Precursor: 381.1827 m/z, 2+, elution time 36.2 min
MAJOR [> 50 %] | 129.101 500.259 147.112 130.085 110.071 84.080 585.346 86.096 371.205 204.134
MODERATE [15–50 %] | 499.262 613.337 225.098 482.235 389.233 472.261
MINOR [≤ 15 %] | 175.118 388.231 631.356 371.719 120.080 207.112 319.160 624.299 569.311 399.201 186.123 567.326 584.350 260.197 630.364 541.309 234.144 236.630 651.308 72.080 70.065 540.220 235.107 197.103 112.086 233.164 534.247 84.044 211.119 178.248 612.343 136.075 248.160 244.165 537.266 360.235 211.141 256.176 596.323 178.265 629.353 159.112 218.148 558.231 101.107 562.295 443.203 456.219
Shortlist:
1) HSFADGK (confidence 99%)
Modifications: none; Formula: C33H48N10O11; Theoretical neutral mass: 760.3504 Da; Intensity explained: 45%; Cleavages seen: 5 of 6; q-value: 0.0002; Residues whose order the peaks leave open: F3-A4
Explained peaks:
* 147.112 = y1 +K
* 204.134 = y2 +G
* 319.160 = y3 +D
* 537.266 = y5 +FA
* 624.299 = y6 +S
* 225.098 = b2 +HS
* 443.203 = b4 +FA
* 558.231 = b5 +D
* 129.101 = y1-H2O
* 130.085 = y1-NH3
* 186.123 = y2-H2O
* 540.220 = b5-H2O
* 197.103 = a2
* 84.080 = imm. K-NH3
* 101.107 = imm. K
* 110.071 = imm. H
* 120.080 = imm. F

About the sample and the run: Conditions of this sample: organism: Saccharomyces cerevisiae. Proteins were digested with trypsin. Fragmentation method: HCD.